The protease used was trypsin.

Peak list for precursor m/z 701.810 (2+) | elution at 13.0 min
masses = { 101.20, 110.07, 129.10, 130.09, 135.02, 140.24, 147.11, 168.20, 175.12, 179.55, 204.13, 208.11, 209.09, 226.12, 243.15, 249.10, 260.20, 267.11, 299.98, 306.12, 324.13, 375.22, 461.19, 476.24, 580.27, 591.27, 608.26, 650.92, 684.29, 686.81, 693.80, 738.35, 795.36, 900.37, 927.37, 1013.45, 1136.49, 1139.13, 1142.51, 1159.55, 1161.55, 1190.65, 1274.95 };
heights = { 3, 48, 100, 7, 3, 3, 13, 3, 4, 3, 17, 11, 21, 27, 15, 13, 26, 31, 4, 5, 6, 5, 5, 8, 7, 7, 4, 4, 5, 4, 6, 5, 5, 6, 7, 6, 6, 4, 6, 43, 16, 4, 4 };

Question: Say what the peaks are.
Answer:
mz,ion
129.10,y1-18
110.07,imm H
267.11,b2
204.13,y2
147.11,y1
249.10,b2-18
476.24,y5
591.27,y6
927.37,b8
130.09,y1-17
324.13,b3
795.36,y8
461.19,b4
306.12,b3-18
738.35,y7
608.26,b5

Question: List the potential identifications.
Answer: HEGHFGFN(deam)ASNGK
Confidence: confident

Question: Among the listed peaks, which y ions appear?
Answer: y1, y2, y5, y6, y7 and y8.

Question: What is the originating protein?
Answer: Chaperonin GroEL (groEL, P42383, Helicobacter pylori), residues 469 to 481.

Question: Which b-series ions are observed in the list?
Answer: b2, b3, b4, b5 and b8.

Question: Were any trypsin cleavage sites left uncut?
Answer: It has none.